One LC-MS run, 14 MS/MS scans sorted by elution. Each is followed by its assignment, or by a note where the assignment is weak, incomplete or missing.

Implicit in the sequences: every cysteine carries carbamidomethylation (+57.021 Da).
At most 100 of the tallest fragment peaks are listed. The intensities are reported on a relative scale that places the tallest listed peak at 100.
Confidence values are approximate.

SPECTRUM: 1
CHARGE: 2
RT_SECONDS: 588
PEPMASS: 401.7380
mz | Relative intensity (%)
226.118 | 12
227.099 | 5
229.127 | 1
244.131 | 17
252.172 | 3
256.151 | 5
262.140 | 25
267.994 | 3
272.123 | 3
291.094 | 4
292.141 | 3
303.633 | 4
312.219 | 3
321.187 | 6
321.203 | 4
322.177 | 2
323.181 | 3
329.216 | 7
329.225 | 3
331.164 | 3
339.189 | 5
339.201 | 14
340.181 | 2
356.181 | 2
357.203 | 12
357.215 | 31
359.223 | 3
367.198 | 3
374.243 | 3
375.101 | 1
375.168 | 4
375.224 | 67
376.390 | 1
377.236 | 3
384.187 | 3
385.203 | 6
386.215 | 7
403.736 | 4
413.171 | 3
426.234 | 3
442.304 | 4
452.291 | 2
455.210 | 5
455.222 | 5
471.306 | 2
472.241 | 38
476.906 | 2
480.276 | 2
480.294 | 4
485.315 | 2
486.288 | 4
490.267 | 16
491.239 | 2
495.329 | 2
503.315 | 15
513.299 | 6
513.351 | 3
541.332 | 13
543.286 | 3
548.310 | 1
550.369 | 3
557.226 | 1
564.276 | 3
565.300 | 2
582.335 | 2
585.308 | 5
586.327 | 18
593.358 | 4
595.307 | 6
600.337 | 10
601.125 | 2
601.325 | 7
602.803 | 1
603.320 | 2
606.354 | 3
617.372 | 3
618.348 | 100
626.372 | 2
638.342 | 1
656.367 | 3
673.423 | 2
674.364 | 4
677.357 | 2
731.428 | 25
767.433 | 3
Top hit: AIDKLDK (99%)
Share of listed intensity explained: 56%
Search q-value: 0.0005
Neutral mass: 801.461 Da
Peak labels: 262.14 y2, 375.22 y3, 503.32 y4, 618.35 y5, 731.43 y6, 541.33 b5, 656.37 b6, 244.13 y2-18, 357.22 y3-18, 485.32 y4-18, 486.29 y4-17, 600.34 y5-18, 601.33 y5-17, 638.34 b6-18, 472.24 int. DKLD

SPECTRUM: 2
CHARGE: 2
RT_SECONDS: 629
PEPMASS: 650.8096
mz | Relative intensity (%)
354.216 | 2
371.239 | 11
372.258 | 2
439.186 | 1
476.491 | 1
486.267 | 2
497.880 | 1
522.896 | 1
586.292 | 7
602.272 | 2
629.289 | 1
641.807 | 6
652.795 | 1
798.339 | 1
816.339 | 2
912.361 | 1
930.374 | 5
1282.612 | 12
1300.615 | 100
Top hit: EPTDRTDDPVR (90%)
Share of listed intensity explained: 85%
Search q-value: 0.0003
Neutral mass: 1299.605 Da
Peak labels: 371.24 y3, 486.27 y4, 586.29 y10^2+, 930.37 b8, 354.22 y3-17, 798.34 b7-17, 912.36 b8-18, 641.81 prec-18^2+, 1300.62 prec

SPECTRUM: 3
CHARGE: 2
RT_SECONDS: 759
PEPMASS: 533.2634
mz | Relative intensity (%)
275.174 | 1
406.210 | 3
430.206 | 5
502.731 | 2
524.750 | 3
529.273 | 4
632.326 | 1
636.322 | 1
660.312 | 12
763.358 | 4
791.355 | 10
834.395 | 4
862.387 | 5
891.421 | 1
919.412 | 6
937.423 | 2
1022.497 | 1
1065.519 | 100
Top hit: RGTDVMMAGK (99%)
Share of listed intensity explained: 96%
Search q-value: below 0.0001
Neutral mass: 1064.512 Da
Peak labels: 275.17 y3, 406.21 y4, 636.32 y6, 430.21 b4, 529.27 b5, 660.31 b6, 791.36 b7, 862.39 b8, 919.41 b9, 834.40 y8-18, 891.42 y9-18, 763.36 a7, 524.75 prec-17^2+, 1065.52 prec

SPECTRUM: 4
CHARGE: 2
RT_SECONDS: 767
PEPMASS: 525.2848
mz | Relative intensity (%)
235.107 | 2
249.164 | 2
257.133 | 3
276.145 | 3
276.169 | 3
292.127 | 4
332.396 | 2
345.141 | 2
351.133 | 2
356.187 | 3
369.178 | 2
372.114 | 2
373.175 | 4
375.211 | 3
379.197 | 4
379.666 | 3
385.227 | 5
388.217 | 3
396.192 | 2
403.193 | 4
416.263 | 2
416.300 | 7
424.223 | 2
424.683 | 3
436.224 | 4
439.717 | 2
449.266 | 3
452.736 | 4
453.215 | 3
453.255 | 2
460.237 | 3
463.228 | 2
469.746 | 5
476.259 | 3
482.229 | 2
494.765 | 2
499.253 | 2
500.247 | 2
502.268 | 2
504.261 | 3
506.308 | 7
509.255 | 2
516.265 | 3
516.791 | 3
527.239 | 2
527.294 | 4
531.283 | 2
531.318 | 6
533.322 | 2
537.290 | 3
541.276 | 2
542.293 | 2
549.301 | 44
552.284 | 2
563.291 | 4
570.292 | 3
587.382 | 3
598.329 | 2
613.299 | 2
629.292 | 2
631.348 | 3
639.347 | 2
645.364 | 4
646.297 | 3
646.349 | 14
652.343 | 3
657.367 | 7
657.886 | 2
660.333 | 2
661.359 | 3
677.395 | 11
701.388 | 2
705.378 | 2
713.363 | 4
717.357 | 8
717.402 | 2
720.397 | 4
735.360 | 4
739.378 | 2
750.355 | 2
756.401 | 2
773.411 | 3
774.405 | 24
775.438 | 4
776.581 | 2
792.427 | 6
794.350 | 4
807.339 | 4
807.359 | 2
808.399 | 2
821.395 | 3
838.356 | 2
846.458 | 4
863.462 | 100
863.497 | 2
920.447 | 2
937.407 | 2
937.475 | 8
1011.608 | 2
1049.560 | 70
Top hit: SVADKPSAFK (99%)
Share of listed intensity explained: 49%
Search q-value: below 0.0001
Neutral mass: 1048.555 Da
Peak labels: 549.30 y5, 677.40 y6, 792.43 y7, 863.46 y8, 373.18 b4, 598.33 b6, 756.40 b8, 276.17 y2-18, 531.28 y5-18, 774.41 y7-18, 1049.56 prec

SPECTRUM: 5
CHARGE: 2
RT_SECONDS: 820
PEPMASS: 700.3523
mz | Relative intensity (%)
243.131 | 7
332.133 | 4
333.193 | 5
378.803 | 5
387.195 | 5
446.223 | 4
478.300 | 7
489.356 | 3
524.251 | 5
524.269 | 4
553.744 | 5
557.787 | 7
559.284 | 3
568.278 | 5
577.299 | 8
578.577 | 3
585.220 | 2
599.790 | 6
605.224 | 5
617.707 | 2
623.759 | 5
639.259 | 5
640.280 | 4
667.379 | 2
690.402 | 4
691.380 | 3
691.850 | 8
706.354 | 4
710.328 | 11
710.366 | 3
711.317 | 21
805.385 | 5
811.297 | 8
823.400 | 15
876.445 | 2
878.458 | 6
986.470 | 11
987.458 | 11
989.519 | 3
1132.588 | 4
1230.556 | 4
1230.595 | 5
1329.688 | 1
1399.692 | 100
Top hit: AVDKYIADHPDR (99%)
Share of listed intensity explained: 52%
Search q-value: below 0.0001
Neutral mass: 1398.690 Da
Peak labels: 387.20 y3, 524.25 y4, 710.33 y6, 823.40 y7, 986.47 y8, 557.79 y9^2+, 577.30 b5, 876.45 b8, 805.39 y7-18, 559.28 b5-18, 691.85 prec-17^2+, 1399.69 prec

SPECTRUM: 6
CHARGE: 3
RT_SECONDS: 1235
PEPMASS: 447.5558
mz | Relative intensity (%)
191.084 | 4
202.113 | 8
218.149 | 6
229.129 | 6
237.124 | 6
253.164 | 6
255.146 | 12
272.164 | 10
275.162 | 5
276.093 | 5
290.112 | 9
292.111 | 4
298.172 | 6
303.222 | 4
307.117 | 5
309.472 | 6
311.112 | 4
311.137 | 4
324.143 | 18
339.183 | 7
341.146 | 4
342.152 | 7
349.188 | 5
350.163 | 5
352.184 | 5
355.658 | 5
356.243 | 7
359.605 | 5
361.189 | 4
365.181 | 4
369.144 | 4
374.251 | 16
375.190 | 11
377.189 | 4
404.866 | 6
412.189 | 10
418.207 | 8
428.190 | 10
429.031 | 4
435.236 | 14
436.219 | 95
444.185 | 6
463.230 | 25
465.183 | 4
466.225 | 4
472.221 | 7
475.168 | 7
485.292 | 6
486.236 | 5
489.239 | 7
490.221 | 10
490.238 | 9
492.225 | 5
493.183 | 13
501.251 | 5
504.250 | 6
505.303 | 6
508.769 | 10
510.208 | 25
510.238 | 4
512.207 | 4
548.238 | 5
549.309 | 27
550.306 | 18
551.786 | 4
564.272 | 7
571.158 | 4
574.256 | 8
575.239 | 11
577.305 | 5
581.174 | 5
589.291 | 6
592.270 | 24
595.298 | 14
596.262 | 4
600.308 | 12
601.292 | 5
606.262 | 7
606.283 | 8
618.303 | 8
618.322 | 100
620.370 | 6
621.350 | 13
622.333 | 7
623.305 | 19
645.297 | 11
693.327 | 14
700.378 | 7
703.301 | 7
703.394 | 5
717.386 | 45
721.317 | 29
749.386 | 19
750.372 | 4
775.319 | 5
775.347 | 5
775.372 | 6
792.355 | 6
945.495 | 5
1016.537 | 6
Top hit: KGNYEEAISMAK (99%)
Share of listed intensity explained: 29%
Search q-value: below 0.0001
Neutral mass: 1339.646 Da
Peak labels: 218.15 y2, 349.19 y3, 436.22 y4, 549.31 y5, 275.16 y5^2+, 749.39 y7, 375.19 y7^2+, 463.23 b4, 592.27 b5, 721.32 b6, 792.36 b7, 418.21 y4-18, 574.26 b5-18, 575.24 b5-17, 703.30 b6-18, 775.32 b7-17, 435.24 a4
Likely co-fragmented peptide: WHADIVDEARK (3+, m/z 447.23): 324.14 b2, 374.25 y3, 510.21 b4, 618.32 y5, 717.39 y6, 945.50 y8, 1016.54 y9

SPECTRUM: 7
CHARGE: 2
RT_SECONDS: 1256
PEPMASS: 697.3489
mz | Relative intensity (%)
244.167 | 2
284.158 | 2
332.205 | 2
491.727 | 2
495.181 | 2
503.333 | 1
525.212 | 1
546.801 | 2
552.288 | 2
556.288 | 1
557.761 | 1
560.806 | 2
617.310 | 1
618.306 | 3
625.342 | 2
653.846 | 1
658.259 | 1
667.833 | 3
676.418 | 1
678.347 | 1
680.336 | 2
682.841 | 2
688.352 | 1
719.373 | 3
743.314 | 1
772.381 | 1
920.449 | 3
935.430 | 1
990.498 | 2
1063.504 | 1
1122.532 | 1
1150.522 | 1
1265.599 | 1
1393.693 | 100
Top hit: SASCRIPFGSSPK (90%)
Share of listed intensity explained: 75%
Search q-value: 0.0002
Neutral mass: 1392.683 Da
Peak labels: 244.17 y2, 719.37 y7, 618.31 y11^2+, 772.38 b7, 1063.50 b10, 1150.52 b11, 1122.53 a11, 688.35 prec-18^2+, 1393.69 prec

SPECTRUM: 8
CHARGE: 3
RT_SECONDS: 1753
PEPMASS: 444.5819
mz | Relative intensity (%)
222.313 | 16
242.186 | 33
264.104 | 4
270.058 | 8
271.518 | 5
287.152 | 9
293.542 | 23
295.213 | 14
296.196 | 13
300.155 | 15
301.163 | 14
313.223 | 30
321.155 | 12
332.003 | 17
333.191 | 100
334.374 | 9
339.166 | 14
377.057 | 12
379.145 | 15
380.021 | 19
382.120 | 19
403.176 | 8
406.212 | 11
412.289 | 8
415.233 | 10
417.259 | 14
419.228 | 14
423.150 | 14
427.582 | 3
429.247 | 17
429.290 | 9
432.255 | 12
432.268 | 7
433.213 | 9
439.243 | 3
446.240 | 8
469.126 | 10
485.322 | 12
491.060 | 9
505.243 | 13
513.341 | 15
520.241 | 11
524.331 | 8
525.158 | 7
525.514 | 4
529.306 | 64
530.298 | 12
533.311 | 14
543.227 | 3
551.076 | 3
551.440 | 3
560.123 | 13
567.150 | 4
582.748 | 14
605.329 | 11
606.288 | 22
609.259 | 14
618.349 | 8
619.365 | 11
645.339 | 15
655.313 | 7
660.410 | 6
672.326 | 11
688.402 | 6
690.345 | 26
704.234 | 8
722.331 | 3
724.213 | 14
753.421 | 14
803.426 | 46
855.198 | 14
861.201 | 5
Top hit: LKAVEFDPVTGR (99%)
Share of listed intensity explained: 35%
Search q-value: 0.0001
Neutral mass: 1330.724 Da
Peak labels: 333.19 y3, 432.26 y4, 529.31 y5, 242.19 b2, 313.22 b3, 412.29 b4, 688.40 b6, 803.43 b7, 415.23 y4-17, 295.21 b3-18, 296.20 b3-17, 660.41 a6, 300.16 int. AVE

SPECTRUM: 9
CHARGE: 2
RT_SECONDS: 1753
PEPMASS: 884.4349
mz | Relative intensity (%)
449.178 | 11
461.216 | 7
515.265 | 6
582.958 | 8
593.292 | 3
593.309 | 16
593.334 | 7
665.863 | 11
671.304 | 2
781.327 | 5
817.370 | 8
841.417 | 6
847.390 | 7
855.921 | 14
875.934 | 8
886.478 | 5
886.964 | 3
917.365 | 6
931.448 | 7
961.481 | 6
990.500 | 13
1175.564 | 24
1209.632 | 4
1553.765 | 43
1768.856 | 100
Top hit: VDIQAVYDRDPAYSR (60%); or another sequence or form (40%)
Neutral mass: 1766.855 Da
Peak labels: 593.31 y5, 1553.77 y13, 1175.56 b10, 847.39 y7-17, 875.93 prec-17^2+

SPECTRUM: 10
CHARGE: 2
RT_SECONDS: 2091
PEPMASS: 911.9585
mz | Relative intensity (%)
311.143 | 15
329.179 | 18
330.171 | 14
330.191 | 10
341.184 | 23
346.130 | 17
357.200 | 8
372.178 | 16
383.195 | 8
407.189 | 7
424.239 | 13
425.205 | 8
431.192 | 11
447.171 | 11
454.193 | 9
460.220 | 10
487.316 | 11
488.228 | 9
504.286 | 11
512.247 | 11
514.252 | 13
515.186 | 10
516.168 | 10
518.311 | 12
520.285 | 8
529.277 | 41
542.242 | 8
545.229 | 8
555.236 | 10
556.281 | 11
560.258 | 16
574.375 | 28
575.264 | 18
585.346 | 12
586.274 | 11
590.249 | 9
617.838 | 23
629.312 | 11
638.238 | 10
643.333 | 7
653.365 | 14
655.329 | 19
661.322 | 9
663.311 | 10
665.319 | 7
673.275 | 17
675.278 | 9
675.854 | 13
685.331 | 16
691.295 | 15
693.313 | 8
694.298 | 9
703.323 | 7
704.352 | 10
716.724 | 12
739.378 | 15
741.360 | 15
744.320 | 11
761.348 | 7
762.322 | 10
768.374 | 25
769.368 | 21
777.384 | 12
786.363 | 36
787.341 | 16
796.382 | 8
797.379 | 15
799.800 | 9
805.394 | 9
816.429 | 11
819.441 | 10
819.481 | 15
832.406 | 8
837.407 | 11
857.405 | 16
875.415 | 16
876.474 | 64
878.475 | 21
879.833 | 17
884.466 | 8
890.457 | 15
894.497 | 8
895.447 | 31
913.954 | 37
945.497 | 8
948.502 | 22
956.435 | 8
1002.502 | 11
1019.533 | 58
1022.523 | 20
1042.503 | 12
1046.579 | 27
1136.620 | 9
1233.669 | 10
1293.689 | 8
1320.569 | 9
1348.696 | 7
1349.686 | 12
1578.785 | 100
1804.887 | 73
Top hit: LMTEDTIAENMASIKR (99%)
Share of listed intensity explained: 25%
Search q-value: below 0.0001
Neutral mass: 1821.902 Da
Peak labels: 574.38 y5, 819.44 y7, 948.50 y8, 1019.53 y9, 1233.67 y11, 1348.70 y12, 739.38 y13^2+, 1578.79 y14, 590.25 b5, 691.30 b6, 875.42 b8, 1320.57 b12, 1002.50 y9-17, 673.28 b6-18, 786.36 b7-18, 857.41 b8-18, 447.17 int. TEDT
Likely co-fragmented peptide: LDSATSSLGIPLHPGAER (2+, m/z 910.98): 529.28 y5, 832.41 b9, 876.47 y8, 945.50 b10, 1046.58 y10

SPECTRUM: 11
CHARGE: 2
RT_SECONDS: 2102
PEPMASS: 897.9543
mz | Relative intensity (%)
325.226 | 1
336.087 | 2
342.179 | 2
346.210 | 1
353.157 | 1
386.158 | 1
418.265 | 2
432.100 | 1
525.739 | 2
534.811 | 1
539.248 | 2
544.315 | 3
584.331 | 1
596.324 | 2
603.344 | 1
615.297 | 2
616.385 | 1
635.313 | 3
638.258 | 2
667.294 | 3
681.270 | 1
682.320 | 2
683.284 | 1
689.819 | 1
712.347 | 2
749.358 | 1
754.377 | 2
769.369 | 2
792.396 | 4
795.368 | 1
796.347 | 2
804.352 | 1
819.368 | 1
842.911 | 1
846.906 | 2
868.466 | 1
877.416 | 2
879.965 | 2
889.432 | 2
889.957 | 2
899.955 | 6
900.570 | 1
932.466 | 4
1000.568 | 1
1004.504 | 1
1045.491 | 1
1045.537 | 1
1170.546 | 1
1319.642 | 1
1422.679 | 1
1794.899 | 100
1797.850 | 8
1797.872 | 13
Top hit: KLMTEDTIAENMASIK (90%)
Share of listed intensity explained: 55%
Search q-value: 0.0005
Neutral mass: 1793.894 Da
Peak labels: 418.27 y4, 792.40 y7, 1422.68 y13, 932.47 b8, 615.30 b11-17^2+, 889.43 prec-17^2+, 1794.90 prec

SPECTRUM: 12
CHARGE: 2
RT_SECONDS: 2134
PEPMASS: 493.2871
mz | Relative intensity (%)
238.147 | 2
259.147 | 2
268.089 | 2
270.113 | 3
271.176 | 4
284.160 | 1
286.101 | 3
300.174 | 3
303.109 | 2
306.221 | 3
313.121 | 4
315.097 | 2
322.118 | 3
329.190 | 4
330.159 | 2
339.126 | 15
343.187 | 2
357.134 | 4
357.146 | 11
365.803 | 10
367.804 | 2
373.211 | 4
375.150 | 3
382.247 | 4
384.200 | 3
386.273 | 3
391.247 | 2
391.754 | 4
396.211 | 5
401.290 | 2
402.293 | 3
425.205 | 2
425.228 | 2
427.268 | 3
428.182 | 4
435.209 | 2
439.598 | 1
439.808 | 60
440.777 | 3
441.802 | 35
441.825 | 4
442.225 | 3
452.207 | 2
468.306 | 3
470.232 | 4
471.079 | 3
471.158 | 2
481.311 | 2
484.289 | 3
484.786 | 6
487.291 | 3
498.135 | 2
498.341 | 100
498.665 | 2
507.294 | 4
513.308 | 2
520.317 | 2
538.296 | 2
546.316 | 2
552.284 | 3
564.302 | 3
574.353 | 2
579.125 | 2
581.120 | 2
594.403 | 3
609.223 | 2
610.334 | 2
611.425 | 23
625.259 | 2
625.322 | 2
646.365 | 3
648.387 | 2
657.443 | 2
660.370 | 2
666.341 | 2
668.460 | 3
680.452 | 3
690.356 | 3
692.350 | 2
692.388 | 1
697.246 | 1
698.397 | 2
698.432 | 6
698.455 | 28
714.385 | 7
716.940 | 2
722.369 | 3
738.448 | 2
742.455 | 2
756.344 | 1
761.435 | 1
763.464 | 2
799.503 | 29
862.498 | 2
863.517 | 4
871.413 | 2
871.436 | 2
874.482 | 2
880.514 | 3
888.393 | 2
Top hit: DATSLPLIR (99%)
Share of listed intensity explained: 42%
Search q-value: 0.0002
Neutral mass: 984.560 Da
Peak labels: 401.29 y3, 498.34 y4, 611.43 y5, 306.22 y5^2+, 698.46 y6, 799.50 y7, 375.15 b4, 271.18 y2-17, 481.31 y4-17, 594.40 y5-17, 680.45 y6-18, 391.25 y7-18^2+, 427.27 y8-17^2+, 270.11 b3-18, 357.15 b4-18, 470.23 b5-18, 484.29 prec-18^2+, 373.21 int. ATSL

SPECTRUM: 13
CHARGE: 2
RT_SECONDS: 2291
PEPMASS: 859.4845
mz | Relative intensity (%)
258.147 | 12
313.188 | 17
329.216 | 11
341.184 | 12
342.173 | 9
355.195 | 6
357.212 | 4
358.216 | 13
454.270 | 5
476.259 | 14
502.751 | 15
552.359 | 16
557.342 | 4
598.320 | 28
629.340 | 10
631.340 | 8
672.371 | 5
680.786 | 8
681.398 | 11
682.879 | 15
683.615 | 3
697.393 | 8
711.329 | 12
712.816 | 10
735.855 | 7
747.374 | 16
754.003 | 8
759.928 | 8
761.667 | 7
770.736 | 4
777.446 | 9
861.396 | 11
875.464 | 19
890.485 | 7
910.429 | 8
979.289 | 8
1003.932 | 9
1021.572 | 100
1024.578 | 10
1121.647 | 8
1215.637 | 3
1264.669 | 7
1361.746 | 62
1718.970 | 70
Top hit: VTGVPSGVPFPEYLKK (90%)
Share of listed intensity explained: 45%
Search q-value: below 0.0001
Neutral mass: 1716.954 Da
Peak labels: 777.45 y6, 1021.57 y8, 1264.67 y11, 1361.75 y12, 258.15 b3, 357.21 b4, 454.27 b5, 598.32 b7, 697.39 b8, 672.37 y12-18^2+, 329.22 a4, 341.18 int. GVPS, 355.20 int. TGVP, 747.37 int. PFPEYL

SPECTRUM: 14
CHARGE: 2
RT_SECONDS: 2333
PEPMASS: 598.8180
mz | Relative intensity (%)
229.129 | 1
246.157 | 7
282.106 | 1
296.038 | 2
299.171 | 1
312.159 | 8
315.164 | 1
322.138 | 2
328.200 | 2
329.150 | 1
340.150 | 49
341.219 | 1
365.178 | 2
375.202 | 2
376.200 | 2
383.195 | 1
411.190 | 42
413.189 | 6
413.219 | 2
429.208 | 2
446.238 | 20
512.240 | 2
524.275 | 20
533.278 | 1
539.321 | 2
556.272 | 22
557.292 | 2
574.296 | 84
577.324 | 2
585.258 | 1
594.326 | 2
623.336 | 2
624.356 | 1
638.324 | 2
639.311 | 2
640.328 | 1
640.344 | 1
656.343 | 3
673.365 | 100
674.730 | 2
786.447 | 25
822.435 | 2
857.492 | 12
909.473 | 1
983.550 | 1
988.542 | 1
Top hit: (-17.03)-QVEALVQAEAR (99%)
Share of listed intensity explained: 85%
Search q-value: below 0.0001
Neutral mass: 1195.621 Da
Peak labels: 246.16 y2, 375.20 y3, 446.24 y4, 574.30 y5, 673.37 y6, 786.45 y7, 857.49 y8, 340.15 b3, 411.19 b4, 524.28 b5, 623.34 b6, 822.44 b8, 229.13 y2-17, 429.21 y4-17, 656.34 y6-17, 322.14 b3-18, 312.16 a3, 383.20 a4, 299.17 int. VQA, 341.22 int. LVQ

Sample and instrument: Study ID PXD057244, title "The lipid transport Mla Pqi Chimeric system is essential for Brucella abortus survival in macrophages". Source organism: Brucella abortus. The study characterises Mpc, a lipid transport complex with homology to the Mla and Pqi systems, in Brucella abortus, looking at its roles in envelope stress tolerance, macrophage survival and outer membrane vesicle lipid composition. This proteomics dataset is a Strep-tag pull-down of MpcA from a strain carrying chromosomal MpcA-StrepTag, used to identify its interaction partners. Conditions of this sample: material: cell lysate; extract: Strep-tag affinity pull-down of MpcA (MagStrep XT beads). Digestion enzyme: trypsin. Tandem mass spectra were obtained on timsTOF Pro.